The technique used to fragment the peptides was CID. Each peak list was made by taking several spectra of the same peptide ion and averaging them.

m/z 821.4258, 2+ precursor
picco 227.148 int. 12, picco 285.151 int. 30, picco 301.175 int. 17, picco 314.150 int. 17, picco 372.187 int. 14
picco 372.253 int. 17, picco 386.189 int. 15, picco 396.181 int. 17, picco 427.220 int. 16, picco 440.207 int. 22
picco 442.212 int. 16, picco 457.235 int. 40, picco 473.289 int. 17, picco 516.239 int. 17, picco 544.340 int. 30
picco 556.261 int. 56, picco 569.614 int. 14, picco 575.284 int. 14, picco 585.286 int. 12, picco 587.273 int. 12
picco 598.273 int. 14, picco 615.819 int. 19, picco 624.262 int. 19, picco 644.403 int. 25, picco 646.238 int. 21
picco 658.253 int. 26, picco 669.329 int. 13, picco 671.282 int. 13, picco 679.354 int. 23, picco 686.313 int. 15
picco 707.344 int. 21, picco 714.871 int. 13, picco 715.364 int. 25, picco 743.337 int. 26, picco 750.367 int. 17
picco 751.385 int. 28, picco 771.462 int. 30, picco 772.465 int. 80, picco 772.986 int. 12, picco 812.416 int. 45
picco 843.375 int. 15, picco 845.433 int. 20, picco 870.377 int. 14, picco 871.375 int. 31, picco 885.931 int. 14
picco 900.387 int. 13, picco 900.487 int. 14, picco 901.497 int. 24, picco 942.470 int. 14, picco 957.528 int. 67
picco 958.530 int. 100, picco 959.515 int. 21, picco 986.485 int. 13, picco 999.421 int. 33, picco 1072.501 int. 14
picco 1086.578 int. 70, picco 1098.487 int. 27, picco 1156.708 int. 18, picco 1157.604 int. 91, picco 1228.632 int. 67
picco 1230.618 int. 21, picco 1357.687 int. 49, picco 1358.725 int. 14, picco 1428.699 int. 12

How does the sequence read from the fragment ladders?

The neutral mass is 1640.837 Da for the 2+ precursor at m/z 821.4258.

Reading the y ions from the C-terminus, with water plus a proton (19.018) as the start:
y 372.253: +353.235 = residues left unassigned
y 473.289: +101.036 = T
y 544.340: +71.051 = A
y 771.462: +227.122 = a gap, perhaps A + R, or L/I + N, or Q + V
y 900.487: +129.025 = E
y 957.528: +57.041 = G
y 1086.578: +129.050 = E
y 1157.604: +71.026 = A
y 1228.632: +71.028 = A
y 1357.687: +129.055 = E
From the last y ion up to MH+: 284.16 = a gap, perhaps Q + R

Here is the b series, read from the N-terminus and starting from a proton (1.007):
b 285.151: +284.144 = a gap, perhaps F + H, or Q + R
b 556.261: +271.110 = a gap, perhaps D + R
b 871.375: +315.114 = a gap, perhaps E + W
b 999.421: +128.046 = a gap, perhaps Q, or A + G
b 1098.487: +99.066 = V

Combined: [284.144 Da]EAAEGE[128.046 Da]VAT[353.235 Da]. These steps give only the mass of each gap.

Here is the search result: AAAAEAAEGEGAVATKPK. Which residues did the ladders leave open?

284.144 Da is AAAA, whose residues add up to 284.148.
128.046 Da is GA, whose residues add up to 128.059.
353.235 Da is KPK, whose residues add up to 353.243.
Whole peptide: calculated 1640.837 Da, measured 1640.837.

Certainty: 99%
Fragment assignments: 285.151 b4, 372.253 y3, 396.181 b5-H2O, 473.289 y4, 544.340 y5, 556.261 b7, 679.354 y14++, 714.871 y15++, 750.367 y16++, 771.462 y8, 812.416 precursor-H2O++, 843.375 a10, 871.375 b10, 900.487 y9, 957.528 y10, 999.421 b12, 1086.578 y11, 1098.487 b13, 1157.604 y12, 1228.632 y13, 1357.687 y14, 1428.699 y15